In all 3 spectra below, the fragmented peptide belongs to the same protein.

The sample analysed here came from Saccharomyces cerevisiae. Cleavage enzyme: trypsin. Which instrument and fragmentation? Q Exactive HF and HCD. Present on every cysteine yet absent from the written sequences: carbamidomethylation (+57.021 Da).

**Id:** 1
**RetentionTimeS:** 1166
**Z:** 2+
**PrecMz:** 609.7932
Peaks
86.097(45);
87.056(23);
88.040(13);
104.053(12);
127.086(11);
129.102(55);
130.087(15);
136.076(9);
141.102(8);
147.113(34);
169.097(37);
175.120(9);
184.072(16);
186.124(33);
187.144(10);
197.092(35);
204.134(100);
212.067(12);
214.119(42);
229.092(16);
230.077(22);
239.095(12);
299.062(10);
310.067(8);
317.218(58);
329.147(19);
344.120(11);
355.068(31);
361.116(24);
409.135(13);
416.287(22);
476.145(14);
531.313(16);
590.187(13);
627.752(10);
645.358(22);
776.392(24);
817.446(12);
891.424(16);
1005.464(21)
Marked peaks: 147.113 -> y(1), 204.134 -> y(2), 317.218 -> y(3), 416.287 -> y(4), 531.313 -> y(5), 645.358 -> y(6), 776.392 -> y(7), 891.424 -> y(8), 1005.464 -> y(9), 214.119 -> b(2), 129.102 -> y(1)-H2O, 130.087 -> y(1)-NH3, 197.092 -> b(2)-NH3, 186.124 -> a(2), 229.092 -> int(NN), 230.077 -> int(ND), 329.147 -> int(NDV), 344.120 -> int(NND), 361.116 -> int(NDM), 476.145 -> int(DMND), 86.097 -> Imm-L/I, 87.056 -> Imm-N, 88.040 -> Imm-D, 104.053 -> Imm-M
Assignment: VNNDMNDVLGK
Probability: 0.99

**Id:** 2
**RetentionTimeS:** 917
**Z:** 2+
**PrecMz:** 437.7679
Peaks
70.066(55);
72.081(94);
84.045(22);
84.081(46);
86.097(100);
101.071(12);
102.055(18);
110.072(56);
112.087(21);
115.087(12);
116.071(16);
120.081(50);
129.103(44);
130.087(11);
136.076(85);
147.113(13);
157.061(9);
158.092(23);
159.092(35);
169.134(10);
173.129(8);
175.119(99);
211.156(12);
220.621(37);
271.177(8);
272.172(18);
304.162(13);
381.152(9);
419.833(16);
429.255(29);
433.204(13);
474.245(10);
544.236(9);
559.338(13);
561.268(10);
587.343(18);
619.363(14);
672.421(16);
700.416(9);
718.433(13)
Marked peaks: 175.119 -> y(1), 619.363 -> y(5), 718.433 -> y(6), 474.245 -> b(4), 587.343 -> b(5), 700.416 -> b(6), 158.092 -> y(1)-NH3, 271.177 -> y(2)-NH3, 559.338 -> a(5), 672.421 -> a(6), 429.255 -> precursor-NH3^2, 72.081 -> Imm-V, 86.097 -> Imm-L/I, 112.087 -> Imm-R-NH3
Assignment: RVMSILR
Probability: 0.99

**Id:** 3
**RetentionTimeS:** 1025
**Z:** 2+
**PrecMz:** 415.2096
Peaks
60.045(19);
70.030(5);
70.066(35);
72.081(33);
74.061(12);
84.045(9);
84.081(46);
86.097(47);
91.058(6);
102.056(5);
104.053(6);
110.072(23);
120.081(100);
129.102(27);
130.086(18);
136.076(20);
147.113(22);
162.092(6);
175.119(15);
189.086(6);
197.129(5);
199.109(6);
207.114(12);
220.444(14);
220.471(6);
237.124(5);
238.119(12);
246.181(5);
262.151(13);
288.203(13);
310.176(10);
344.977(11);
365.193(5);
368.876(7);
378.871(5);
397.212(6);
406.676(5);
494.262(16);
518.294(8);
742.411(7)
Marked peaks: 147.113 -> y(1), 310.176 -> y(2), 397.212 -> y(3), 494.262 -> y(4), 129.102 -> y(1)-H2O, 130.086 -> y(1)-NH3, 207.114 -> a(2), 60.045 -> Imm-S, 70.066 -> Imm-P, 74.061 -> Imm-T, 84.081 -> Imm-K-NH3, 120.081 -> Imm-F, 136.076 -> Imm-Y
Assignment: FSTPSYK
Probability: 0.98

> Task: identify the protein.
Manganese resistance protein MNR2 (MNR2, P35724).

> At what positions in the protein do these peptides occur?
FSTPSYK (127-133), RVMSILR (823-829), VNNDMNDVLGK (900-910).

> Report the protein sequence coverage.
25/969 residues (3%).